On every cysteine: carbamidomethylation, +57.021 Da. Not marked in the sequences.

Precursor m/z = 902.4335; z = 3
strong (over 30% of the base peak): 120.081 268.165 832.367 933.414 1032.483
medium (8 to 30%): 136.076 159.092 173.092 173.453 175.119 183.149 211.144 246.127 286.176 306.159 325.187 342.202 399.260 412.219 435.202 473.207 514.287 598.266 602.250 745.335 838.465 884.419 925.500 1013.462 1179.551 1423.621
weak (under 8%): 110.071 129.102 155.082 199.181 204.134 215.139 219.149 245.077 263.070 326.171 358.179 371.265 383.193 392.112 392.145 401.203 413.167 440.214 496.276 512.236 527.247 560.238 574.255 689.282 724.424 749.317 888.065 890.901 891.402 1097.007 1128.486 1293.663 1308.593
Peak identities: 120.081 [imm(F)] | 136.076 [imm(Y)] | 155.082 [b2-H2O] | 173.092 [b2] | 175.119 [y1] | 183.149 [int PL-CO] | 211.144 [int PL] | 215.139 [int TI] | 245.077 [int DE] | 263.070 [int M[+15.9949]D] | 268.165 [b3-H2O] | 286.176 [b3] | 306.159 [y2] | 325.187 [int PLN] | 326.171 [int IDP] | 342.202 [int IID] | 358.179 [int PLM[+15.9949]] | 371.265 [a4] | 392.112 [int M[+15.9949]DE] | 392.145 [int DEF] | 399.260 [b4] | 412.219 [int PLNS] | 435.202 [y3] | 440.214 [int DPLN] | 473.207 [int PLM[+15.9949]D] | 496.276 [b5-H2O] | 514.287 [b5] | 598.266 [y4] | 602.250 [int PLM[+15.9949]DE] | 724.424 [b7] | 745.335 [y5] | 749.317 [int PLM[+15.9949]DEF] | 832.367 [y6] | 838.465 [b8] | 890.901 [y14++] | 891.402 [y14++ M+1] | 925.500 [b9] | 933.414 [y7] | 1032.483 [y8] | 1179.551 [y9] | 1308.593 [y10] | 1423.621 [y11]
Sequence: ATIIDPLNSPLM[+15.9949]DEFVTSFYEMR (confidence 0.99)
Molecular formula: C121H185N27O39S2
Calculated mass: 2704.2764 Da
Intensity explained: 82%
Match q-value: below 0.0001
Protein: Phosphate acetyltransferase (pta, A0AA86DY27)
Species: Sulfurospirillum multivorans
Precursor neutral mass: 2704.279 Da
Stretches of unproven order: A1-T2, P6-L7, P10-M12

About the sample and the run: Species listed for the study: Sulfurospirillum multivorans and Sulfurospirillum cavolei NBRC 109482. Sample details: material: cells; extract: crude extract, short SDS gel cleanup. The protein sample was treated with trypsin for digestion. For these measurements the instrument was Orbitrap Fusion and fragmentation was done by HCD.